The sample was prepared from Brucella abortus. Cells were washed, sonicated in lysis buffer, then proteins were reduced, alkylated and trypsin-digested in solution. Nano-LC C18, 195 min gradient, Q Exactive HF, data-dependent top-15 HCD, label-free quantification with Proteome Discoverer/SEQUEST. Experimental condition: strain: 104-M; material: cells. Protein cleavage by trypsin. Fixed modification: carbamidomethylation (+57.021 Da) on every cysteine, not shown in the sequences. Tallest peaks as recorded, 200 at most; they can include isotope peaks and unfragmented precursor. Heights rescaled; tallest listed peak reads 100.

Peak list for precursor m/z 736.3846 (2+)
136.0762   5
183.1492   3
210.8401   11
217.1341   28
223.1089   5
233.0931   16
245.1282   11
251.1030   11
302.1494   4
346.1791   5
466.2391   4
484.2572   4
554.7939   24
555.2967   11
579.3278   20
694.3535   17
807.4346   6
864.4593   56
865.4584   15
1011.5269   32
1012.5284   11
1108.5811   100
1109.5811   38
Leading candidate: YSLPFGLDLFSGR (0.99)
Chemical formula: C70H102N16O19
Theoretical neutral mass: 1470.7507 Da
Mass error: +2.7 ppm
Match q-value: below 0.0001
Peak assignments: imm. Y (136.0762); internal PF-28 (217.1341); a(2) (223.1089); b(2)-18 (233.0931); internal PF (245.1282); b(2) (251.1030); y(3)-17 (302.1494); b(3)-18 (346.1791); y(4) (466.2391); y(10)^2 (554.7939); y(10)^2 13C (555.2967); y(5) (579.3278); y(6) (694.3535); y(7) (807.4346); y(8) (864.4593); y(8) 13C (865.4584); y(9) (1011.5269); y(9) 13C (1012.5284); y(10) (1108.5811); y(10) 13C (1109.5811)